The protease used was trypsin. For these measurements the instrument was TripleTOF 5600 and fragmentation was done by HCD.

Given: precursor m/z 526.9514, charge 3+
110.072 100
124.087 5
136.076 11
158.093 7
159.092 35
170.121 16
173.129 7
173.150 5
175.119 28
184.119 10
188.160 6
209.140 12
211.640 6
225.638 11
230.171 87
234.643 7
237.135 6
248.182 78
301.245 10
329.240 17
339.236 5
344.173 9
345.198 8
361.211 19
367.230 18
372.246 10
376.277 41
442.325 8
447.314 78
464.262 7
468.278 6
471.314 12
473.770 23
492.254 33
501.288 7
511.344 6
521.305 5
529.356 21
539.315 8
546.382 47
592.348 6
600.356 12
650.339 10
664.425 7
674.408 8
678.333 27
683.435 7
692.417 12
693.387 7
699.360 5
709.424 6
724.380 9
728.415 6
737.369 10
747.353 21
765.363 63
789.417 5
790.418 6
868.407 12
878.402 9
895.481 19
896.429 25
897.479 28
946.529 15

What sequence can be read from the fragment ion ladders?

In neutral form, the 3+ precursor at m/z 526.9514 has a mass of 1577.832 Da.

We read the y series from the C-terminus, starting from water plus a proton (19.018):
y1 376.277: +357.259 = K(+229.16)
y2 447.314: +71.037 = A
y3 546.382: +99.068 = V
y4 683.435: +137.053 = H
The whole peptide (MH+) lies 895.40 above the last y ion, matching a gap (residues unknown)

Reading the b ions from the N-terminus, with a proton (1.007) as the start:
b1 361.211: +360.204 = M with the terminal +229.16
b2 492.254: +131.043 = M
b3 678.333: +186.079 = W
b4 765.363: +87.030 = S

b 765.363 plus y 683.435 differs from the neutral mass plus two protons by 131.05 = M

Peptide: (tmt)-MMWSMHVAK(tmt) | calculated mass: 1577.829 Da.

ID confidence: high, 99%
Fragment assignments:
imm H	110.072
tag ion	230.171
y2	447.314
b4	765.363
y3	546.382
y1	376.277
imm W	159.092
b2	492.254
b3	678.333
b4-H2O	747.353
y3-NH3	529.356
b1	361.211
internal HV-CO	209.140
a4	737.369
a3	650.339
b5-H2O	878.402
a2	464.262
y4	683.435
internal HV	237.135